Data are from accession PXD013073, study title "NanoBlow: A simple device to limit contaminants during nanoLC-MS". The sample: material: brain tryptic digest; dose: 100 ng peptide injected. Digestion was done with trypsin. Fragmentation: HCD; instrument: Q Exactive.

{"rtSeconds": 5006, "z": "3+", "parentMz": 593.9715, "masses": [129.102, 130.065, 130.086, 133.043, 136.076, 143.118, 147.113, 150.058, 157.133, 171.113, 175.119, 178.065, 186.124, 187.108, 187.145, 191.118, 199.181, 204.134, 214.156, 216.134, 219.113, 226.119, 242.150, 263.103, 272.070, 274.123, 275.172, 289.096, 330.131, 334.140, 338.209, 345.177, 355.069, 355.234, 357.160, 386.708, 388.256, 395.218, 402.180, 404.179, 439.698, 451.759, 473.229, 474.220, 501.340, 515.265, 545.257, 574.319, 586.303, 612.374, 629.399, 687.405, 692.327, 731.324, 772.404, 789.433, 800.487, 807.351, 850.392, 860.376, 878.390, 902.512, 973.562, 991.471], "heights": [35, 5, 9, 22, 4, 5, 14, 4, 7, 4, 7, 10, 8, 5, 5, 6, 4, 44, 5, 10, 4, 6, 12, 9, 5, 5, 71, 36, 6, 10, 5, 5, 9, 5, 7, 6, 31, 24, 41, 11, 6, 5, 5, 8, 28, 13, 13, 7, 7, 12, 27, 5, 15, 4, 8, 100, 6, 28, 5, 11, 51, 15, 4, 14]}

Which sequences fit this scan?
SKEEAFDAIC[Carbamidomethyl]QLIAGK
P(correct): 99%

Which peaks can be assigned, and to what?
y1-H2O = 129.102 | y1-NH3 = 130.086 | Imm-C(cam) = 133.043 | y1 = 147.113 | y2-H2O = 186.124 | y2-NH3 = 187.108 | AF-CO internal = 191.118 | y2 = 204.134 | QL-CO internal = 214.156 | b2 = 216.134 | AF internal = 219.113 | QL internal = 242.150 | FD internal = 263.103 | IC[Carbamidomethyl] internal = 274.123 | y3 = 275.172 | C[Carbamidomethyl]Q internal = 289.096 | EEA internal = 330.131 | AFD internal = 334.140 | b3 = 345.177 | QLI internal = 355.234 | y7-NH3^2 = 386.708 | y4 = 388.256 | y7^2 = 395.218 | IC[Carbamidomethyl]Q internal = 402.180 | b7^2 = 404.179 | b8^2 = 439.698 | y8^2 = 451.759 | b4 = 474.220 | y5 = 501.340 | IC[Carbamidomethyl]QL internal = 515.265 | b5 = 545.257 | y6-NH3 = 612.374 | y6 = 629.399 | b6 = 692.327 | y7-NH3 = 772.404 | y7 = 789.433 | b7 = 807.351 | a8 = 850.392 | b8-H2O = 860.376 | b8 = 878.390 | y8 = 902.512 | b9 = 991.471

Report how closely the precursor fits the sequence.
Computed m/z 593.9697, giving +3.0 ppm error.

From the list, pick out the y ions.
y1, y2, y3, y4, y5, y6, y7 and y8.

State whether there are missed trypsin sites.
1: after K2.

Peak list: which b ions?
b2, b3, b4, b5, b6, b7, b8 and b9.